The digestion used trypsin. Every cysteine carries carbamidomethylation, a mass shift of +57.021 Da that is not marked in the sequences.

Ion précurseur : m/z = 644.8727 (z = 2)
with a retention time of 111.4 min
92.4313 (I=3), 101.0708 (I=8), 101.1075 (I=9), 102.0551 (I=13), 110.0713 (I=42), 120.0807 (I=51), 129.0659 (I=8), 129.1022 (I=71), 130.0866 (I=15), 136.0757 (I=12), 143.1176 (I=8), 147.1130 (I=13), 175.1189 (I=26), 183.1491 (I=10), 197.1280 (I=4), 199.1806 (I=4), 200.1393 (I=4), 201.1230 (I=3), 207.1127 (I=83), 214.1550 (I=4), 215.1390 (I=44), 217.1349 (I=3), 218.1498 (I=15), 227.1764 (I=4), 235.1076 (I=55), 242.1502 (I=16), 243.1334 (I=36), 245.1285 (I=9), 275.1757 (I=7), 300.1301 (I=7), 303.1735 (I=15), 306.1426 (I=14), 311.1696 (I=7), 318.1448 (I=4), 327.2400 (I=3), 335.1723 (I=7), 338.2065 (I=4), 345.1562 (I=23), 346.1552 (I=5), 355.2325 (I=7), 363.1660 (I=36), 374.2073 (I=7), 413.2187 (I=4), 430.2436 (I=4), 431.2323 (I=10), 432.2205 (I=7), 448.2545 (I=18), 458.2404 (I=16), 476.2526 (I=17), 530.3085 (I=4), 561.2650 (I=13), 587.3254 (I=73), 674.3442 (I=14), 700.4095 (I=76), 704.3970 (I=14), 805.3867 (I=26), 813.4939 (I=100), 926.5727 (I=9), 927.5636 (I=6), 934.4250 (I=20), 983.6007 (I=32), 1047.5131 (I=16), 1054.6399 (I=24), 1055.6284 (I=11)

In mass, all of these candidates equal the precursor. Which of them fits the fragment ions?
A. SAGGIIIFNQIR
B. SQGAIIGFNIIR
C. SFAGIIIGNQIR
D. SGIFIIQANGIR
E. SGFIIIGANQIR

C. Per candidate, the matched b and y ions number 2 for A, 1 for B, 12 for C, 2 for D and 2 for E.

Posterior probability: 99%
Peaks accounted for:
813.4939 → y7+
207.1127 → a2+
700.4095 → y6+
587.3254 → y5+
235.1076 → b2+
120.0807 → immonium F
363.1660 → b4+
983.6007 → y9+
175.1189 → y1+
1054.6399 → y10+
345.1562 → b4-H2O+
448.2545 → a5+
476.2526 → b5+
458.2404 → b5-H2O+
242.1502 → int QI
306.1426 → b3+
1055.6284 → y10+ M+1
926.5727 → y8+
101.0708 → immonium Q
129.0659 → int AG
335.1723 → a4+
300.1301 → int GNQ
355.2325 → int AGII
927.5636 → y8+ M+1
346.1552 → b4-H2O+ M+1
214.1550 → int QI-CO
530.3085 → y4+
413.2187 → int IGNQ
199.1806 → int II-CO
227.1764 → int II